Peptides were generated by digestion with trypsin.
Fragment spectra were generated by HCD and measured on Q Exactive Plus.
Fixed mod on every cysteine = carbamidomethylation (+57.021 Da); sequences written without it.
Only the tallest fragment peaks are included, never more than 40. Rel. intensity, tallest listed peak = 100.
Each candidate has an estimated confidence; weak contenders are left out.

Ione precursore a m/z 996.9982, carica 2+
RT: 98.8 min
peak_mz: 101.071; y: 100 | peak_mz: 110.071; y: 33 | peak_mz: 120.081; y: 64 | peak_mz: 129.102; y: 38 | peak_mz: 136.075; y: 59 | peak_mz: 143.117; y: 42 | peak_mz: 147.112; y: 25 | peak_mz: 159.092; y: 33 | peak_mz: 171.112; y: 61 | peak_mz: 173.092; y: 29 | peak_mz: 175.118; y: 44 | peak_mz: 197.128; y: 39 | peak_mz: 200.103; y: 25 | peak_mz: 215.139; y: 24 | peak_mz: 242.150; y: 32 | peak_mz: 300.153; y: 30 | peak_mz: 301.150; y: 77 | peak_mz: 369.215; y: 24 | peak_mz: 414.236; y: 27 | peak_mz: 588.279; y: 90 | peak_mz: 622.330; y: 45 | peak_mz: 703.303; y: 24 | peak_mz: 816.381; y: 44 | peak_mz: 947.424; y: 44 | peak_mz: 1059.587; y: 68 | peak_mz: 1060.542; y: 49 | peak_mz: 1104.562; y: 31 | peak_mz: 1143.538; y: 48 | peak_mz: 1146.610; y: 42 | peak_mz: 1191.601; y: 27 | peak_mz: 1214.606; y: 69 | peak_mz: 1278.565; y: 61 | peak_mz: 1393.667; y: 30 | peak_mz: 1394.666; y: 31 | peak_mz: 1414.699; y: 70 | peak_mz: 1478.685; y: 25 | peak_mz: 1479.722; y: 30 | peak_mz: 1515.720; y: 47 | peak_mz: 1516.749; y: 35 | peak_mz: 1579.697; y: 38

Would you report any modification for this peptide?
Yep: oxidation on M9.

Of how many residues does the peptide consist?
Peptide length = 17 residues.

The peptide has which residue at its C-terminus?
R (arginine).

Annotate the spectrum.
mz,ion
175.118,y1
588.279,y4
703.303,y5
816.381,y6
947.424,y7
1278.565,y10
1478.685,y12
173.092,b2
301.150,b3
414.236,b4
1414.699,y12-CH4SO
101.071,immonium Q
136.075,immonium Y

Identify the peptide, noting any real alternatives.
TAQLTSLAM[+15.9949]LMLDSYYR (near certain)

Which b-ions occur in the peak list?
b2, b3 and b4.

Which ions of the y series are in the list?
y1, y4, y5, y6, y7, y10 and y12.